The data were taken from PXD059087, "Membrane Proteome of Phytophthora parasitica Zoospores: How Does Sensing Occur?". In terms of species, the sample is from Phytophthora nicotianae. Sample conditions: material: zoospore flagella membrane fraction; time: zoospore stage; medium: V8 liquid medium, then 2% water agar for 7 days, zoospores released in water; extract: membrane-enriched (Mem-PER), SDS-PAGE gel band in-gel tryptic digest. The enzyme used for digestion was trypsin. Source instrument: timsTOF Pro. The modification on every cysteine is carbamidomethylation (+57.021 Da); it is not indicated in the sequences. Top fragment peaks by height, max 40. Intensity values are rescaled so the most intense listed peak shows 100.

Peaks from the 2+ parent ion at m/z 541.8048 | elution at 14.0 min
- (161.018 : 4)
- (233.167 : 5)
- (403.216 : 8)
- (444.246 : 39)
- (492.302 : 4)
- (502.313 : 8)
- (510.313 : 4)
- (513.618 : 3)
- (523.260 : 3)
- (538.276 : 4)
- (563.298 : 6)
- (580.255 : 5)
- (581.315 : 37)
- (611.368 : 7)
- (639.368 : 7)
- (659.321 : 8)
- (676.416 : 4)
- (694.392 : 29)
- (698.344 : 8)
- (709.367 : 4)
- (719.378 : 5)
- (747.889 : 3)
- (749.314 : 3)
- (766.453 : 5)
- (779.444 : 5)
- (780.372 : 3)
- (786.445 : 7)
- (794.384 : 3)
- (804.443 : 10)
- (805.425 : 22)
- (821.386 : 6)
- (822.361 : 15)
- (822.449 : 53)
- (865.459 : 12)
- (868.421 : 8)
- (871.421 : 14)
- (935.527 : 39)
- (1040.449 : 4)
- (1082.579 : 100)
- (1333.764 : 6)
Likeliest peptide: FLQIHPEAK [0.99]
Modified residues: none
Elemental formula: C51H79N13O13
Monoisotopic mass: 1081.5920 Da
Error: +2.8 ppm
Share of listed intensity explained: 54%
Precursor neutral mass: 1081.595 Da
Order not fixed by the main ion series: P6-E7, A8-K9
Ions assigned: 233.167 a2; 403.216 y7-NH3++; 444.246 y4; 563.298 y5-H2O; 581.315 y5; 611.368 a5; 639.368 b5; 694.392 y6; 719.378 b6-NH3; 804.443 y7-H2O; 805.425 y7-NH3; 822.449 y7; 865.459 b7; 935.527 y8